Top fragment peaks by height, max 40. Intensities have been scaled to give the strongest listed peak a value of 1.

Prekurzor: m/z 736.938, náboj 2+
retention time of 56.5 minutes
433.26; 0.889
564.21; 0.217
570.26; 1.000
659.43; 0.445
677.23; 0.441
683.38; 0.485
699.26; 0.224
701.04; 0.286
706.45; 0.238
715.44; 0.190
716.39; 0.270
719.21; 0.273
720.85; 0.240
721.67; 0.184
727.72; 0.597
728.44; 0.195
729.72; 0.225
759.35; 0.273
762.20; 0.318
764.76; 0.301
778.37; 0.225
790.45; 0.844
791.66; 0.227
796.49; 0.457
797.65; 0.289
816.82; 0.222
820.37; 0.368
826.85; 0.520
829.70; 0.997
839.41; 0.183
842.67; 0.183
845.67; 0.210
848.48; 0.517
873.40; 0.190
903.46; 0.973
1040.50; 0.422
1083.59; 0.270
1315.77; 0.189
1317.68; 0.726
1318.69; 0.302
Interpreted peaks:
433.26: y2 +GK(+229.16)
570.26: y3 +H
683.38: y4 +L
796.49: y5 +L
1083.59: y8 +SSI
564.21: b3 +(+229.16)-C(+57.02)SS
677.23: b4 +I
790.45: b5 +L
903.46: b6 +L
1040.50: b7 +H
727.72: precursor-H2O++
797.65: y5 isotope
Leading candidate: (+229.16)-C(+57.02)SSILLHGK(+229.16), probability 0.99
Explained intensity: 44% | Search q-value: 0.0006 | Organism: Homo sapiens | Residues the ladder does not order: G8-K9

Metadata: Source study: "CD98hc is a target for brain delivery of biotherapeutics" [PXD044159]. Sample organism: Homo sapiens. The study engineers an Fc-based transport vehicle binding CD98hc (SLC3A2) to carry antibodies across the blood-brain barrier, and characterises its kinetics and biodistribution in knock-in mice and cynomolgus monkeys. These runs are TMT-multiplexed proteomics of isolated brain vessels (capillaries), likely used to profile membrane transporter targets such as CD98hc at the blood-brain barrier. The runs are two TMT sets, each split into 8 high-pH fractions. Digestion: trypsin. Precursors were fragmented using CID; instrument: Orbitrap Fusion. The fragment scans are low resolution (about ±0.5 m/z).